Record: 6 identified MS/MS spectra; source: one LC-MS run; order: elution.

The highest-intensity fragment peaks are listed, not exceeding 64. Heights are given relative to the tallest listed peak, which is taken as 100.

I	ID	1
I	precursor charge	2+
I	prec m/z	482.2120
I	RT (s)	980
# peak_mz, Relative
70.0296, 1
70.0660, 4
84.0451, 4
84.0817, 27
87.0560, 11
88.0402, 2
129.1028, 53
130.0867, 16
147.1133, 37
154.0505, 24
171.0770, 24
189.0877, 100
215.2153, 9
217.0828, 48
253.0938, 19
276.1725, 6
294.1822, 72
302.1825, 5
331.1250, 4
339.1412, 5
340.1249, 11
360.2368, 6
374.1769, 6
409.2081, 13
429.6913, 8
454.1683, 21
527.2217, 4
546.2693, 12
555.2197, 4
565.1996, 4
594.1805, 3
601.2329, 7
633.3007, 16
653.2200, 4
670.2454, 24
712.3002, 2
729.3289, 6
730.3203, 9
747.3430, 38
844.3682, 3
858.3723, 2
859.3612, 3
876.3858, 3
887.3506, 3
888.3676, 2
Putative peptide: SENSHDFK (99%)
Elemental formula: C40H58N12O16
Error: +0.1 ppm
Protein match: LIM domain and actin-binding protein 1 (Lima1, Q9ERG0)
Residues: 145-152
Peak labels: y1 (147.1133), y2 (294.1822), y3 (409.2081), y4 (546.2693), y5 (633.3007), y6 (747.3430), y6++ (374.1769), y7 (876.3858), b2 (217.0828), b3 (331.1250), b5 (555.2197), b6 (670.2454), y1-H2O (129.1028), y1-NH3 (130.0867), y2-H2O (276.1725), y6-H2O (729.3289), y6-NH3 (730.3203), y7-H2O (858.3723), y7-NH3 (859.3612), y7-H2O++ (429.6913), b6-NH3 (653.2200), a2 (189.0877), a5 (527.2217), int(HD) (253.0938), int(NSH) (339.1412), int(SHD) (340.1249), int(NSHD) (454.1683), E-H2O immonium (84.0451), K-NH3 immonium (84.0817), N immonium (87.0560), D immonium (88.0402)

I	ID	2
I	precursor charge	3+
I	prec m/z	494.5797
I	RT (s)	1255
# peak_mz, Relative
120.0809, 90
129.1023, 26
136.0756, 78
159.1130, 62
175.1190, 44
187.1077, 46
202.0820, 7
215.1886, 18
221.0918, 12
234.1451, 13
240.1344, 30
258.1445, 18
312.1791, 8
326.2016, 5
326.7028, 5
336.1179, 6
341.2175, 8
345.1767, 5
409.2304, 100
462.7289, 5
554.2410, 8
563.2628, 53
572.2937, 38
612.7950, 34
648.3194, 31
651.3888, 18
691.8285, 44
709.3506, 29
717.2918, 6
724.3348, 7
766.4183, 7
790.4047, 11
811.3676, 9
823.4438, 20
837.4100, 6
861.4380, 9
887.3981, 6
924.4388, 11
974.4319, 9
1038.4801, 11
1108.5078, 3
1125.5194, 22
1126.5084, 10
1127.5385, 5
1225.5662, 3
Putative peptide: VSAVSNSQHYPHR (99%)
Elemental formula: C63H96N22O20
Error: +0.1 ppm
Protein match: Histone-lysine N-methyltransferase SETD5 (Setd5, Q5XJV7)
Residues: 1404-1416
Peak labels: y1 (175.1190), y2 (312.1791), y3 (409.2304), y4 (572.2937), y5 (709.3506), y6 (837.4100), y7 (924.4388), y7++ (462.7289), y8 (1038.4801), y9 (1125.5194), y9++ (563.2628), y10++ (612.7950), y11++ (648.3194), y12++ (691.8285), b2 (187.1077), b3 (258.1445), b3-H2O (240.1344), a2 (159.1130), int(SN) (202.0820), int(SAVS) (345.1767), Y immonium (136.0756)
Likely also present: YGDGPRPPK, charge 2, m/z 493.76; its peaks: b2 (221.0918), b3 (336.1179), y3 (341.2175), y6 (651.3888), y7 (766.4183), y8 (823.4438)

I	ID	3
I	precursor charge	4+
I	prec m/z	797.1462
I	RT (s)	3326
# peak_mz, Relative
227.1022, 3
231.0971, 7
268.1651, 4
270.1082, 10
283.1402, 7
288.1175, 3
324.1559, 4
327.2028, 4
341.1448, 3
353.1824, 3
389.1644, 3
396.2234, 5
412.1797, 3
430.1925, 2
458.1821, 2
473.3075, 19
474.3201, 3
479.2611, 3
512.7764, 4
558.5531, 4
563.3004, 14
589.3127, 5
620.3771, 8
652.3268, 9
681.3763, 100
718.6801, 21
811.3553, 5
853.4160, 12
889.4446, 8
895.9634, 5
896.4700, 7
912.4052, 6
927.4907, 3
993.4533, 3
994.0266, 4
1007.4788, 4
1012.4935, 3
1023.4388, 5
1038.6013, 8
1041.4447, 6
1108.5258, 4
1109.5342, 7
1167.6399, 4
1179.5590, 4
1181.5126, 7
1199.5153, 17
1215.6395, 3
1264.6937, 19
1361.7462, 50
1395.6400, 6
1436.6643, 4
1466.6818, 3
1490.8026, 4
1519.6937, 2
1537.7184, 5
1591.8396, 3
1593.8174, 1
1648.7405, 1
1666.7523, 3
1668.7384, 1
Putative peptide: GTETSQVEHTEPVAQTEPPEGTFLFPTKK (90%)
Elemental formula: C141H217N35O49
Error: -0.2 ppm
Protein match: DNA-directed RNA polymerase I subunit RPA34 (Polr1g, Q76KJ5)
Residues: 251-279
Peak labels: y4 (473.3075), y5 (620.3771), y9 (1038.6013), y10 (1167.6399), y11 (1264.6937), y12 (1361.7462), y12++ (681.3763), y13 (1490.8026), y14 (1591.8396), y16++ (895.9634), y18++ (994.0266), b3 (288.1175), b4 (389.1644), b11 (1199.5153), b13 (1395.6400), b14 (1466.6818), b3-H2O (270.1082), b5-H2O (458.1821), b11-H2O (1181.5126), int(EP) (227.1022), int(TE) (231.0971), int(PVA) (268.1651), int(EPP) (324.1559), int(PTK) (327.2028), int(PVAQ) (396.2234), int(AQTE) (430.1925), y16++ isotope (896.4700)

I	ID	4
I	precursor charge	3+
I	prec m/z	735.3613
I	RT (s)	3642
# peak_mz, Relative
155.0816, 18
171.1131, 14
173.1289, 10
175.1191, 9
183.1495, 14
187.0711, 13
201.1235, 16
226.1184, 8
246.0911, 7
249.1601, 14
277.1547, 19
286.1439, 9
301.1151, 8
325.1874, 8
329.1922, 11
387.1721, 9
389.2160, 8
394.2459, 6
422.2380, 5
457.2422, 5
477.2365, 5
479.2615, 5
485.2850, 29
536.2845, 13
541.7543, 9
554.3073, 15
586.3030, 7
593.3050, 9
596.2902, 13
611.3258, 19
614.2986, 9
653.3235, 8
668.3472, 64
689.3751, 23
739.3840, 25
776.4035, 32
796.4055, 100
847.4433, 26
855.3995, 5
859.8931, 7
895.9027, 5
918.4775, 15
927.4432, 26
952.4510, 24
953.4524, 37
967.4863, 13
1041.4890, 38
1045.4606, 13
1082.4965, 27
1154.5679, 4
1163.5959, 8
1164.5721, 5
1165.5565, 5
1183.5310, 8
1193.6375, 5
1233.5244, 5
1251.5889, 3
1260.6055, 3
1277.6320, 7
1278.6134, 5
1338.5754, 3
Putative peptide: GPMTGGIQGPGPINMGAGGPQGPR (99%)
Elemental formula: C92H150N30O29S2
Error: -0.3 ppm
Protein match: Cleavage stimulation factor subunit 2 tau variant (Cstf2t, Q8C7E9)
Residues: 473-496
Peak labels: y1 (175.1191), y3 (329.1922), y5 (554.3073), y6 (611.3258), y7 (668.3472), y8 (739.3840), y9 (796.4055), y10 (927.4432), y11 (1041.4890), y12 (1154.5679), b2 (155.0816), b4 (387.1721), b7 (614.2986), b11 (953.4524), b13 (1163.5959), b14 (1277.6320), b7-H2O (596.2902), b14-NH3 (1260.6055), a7 (586.3030), int(GI) (171.1131), int(PQ) (226.1184), int(NM) (246.0911), int(PIN) (325.1874), int(PGPIN) (479.2615)

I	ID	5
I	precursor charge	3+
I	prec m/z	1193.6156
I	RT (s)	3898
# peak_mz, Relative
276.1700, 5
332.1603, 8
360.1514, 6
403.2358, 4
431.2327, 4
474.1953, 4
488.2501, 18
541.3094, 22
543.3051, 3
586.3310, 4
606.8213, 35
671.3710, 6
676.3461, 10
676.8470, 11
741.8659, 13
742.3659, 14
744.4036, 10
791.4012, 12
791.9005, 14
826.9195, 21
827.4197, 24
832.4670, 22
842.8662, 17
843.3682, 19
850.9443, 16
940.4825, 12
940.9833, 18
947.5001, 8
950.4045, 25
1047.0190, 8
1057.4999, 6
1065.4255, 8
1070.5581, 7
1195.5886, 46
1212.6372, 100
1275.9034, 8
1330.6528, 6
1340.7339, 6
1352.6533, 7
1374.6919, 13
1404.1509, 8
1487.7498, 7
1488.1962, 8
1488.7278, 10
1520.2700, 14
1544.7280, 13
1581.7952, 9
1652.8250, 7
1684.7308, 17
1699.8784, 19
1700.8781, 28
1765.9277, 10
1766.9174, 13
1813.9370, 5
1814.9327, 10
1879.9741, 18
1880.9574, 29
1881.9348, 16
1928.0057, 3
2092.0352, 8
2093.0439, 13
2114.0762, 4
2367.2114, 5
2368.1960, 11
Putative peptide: LEEERHTLITEMVALNPDFKPPADYKPPATR (90%)
Elemental formula: C160H252N42O49S
Error: +0.3 ppm
Protein match: Splicing factor 1 (Sf1, Q64213)
Residues: 105-135
Peak labels: y2 (276.1700), y5 (541.3094), y7 (832.4670), y8 (947.5001), y11 (1212.6372), y11++ (606.8213), y12 (1340.7339), y13++ (744.4036), y15 (1699.8784), y16 (1813.9370), b11++ (676.3461), b12++ (741.8659), b13 (1581.7952), b13++ (791.4012), b14 (1652.8250), b14++ (826.9195), b15 (1765.9277), b16 (1879.9741), b16++ (940.4825), b18 (2092.0352), b20 (2367.2114), int(NPDF) (474.1953), int(PDFK) (488.2501), b11++ isotope (676.8470), b12++ isotope (742.3659), b13++ isotope (791.9005), b14++ isotope (827.4197), b16++ isotope (940.9833), y15 isotope (1700.8781), b15 isotope (1766.9174), y16 isotope (1814.9327), b18 isotope (2093.0439), b20 isotope (2368.1960)

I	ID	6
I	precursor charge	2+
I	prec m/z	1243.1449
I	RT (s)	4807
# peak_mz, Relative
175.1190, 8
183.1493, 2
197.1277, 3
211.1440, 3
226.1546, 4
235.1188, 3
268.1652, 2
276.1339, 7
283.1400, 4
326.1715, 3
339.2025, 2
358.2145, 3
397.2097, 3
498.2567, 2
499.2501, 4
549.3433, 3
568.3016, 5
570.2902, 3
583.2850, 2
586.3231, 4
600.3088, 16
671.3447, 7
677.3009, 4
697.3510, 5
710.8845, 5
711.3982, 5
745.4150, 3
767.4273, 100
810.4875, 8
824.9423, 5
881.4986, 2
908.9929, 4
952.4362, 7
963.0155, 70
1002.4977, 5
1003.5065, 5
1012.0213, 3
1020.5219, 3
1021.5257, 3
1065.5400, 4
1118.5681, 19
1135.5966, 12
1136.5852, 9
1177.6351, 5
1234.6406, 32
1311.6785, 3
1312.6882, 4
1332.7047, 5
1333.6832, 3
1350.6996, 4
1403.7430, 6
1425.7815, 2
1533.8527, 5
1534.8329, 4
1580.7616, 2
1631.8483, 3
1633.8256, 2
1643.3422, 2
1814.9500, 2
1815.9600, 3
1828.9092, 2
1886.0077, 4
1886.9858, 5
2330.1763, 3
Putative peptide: FQIGDYLDIAITPPNRAPPSSGR (95%)
Elemental formula: C111H173N31O34
Error: -0.4 ppm
Peak labels: y1 (175.1190), y6 (600.3088), y7 (671.3447), y11 (1135.5966), y11++ (568.3016), y14++ (710.8845), y15 (1533.8527), y15++ (767.4273), y16++ (824.9423), y18++ (963.0155), y19++ (1020.5219), b2 (276.1339), b8 (952.4362), b9 (1065.5400), b12 (1350.6996), b16 (1814.9500), b17 (1886.0077), y6-NH3 (583.2850), y10-NH3 (1021.5257), y14-NH3 (1403.7430), y16-NH3 (1631.8483), y19-NH3++ (1012.0213), b10-H2O (1118.5681), b12-NH3 (1333.6832), precursor-NH3++ (1234.6406), b16 isotope (1815.9600)

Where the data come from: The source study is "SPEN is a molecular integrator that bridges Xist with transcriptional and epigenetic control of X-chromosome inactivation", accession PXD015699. The sample was sourced from Mus musculus. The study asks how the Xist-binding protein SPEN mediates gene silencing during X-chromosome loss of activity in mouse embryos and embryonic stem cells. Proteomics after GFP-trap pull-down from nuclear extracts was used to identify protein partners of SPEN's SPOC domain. Recorded for this sample: material: nuclear extract; extract: GFP-trap immunoprecipitate. Enzyme used for proteolysis: trypsin. Instrument: Q Exactive HF-X, HCD.